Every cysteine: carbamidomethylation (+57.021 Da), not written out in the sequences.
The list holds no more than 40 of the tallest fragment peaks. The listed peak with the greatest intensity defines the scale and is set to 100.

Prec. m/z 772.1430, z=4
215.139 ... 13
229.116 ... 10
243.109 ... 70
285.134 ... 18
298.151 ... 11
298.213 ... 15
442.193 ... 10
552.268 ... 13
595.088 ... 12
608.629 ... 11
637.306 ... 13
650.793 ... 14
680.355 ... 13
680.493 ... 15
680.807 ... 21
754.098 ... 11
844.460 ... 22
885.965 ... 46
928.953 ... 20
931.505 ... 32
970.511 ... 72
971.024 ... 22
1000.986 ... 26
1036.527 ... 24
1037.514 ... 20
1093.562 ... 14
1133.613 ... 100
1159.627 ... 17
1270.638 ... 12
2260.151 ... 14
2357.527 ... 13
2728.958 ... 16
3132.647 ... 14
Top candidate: ALLFHMSTLAGMQERELLSNYKEFEK
P(correct): 0.60
Neutral mass: 3084.543 Da
What each peak is: {"1000.986": "y(16)^2", "1036.527": "y(17)^2", "298.213": "b(3)", "552.268": "y(4)", "680.355": "y(5)"}

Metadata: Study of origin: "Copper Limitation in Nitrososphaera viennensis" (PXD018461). Taxon: Nitrososphaera viennensis EN76. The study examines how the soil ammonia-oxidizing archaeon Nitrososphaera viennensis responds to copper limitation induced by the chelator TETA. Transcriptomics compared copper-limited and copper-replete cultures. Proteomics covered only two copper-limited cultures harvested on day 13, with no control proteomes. The sample: strain: EN76; material: cells; treatment: copper limitation (TETA chelator); time: 13 days; extract: TRIzol protein extract. Proteolysis: trypsin. Spectra were acquired on Q Exactive Plus. The software merged each recognised isotope cluster into one peak at charge 1.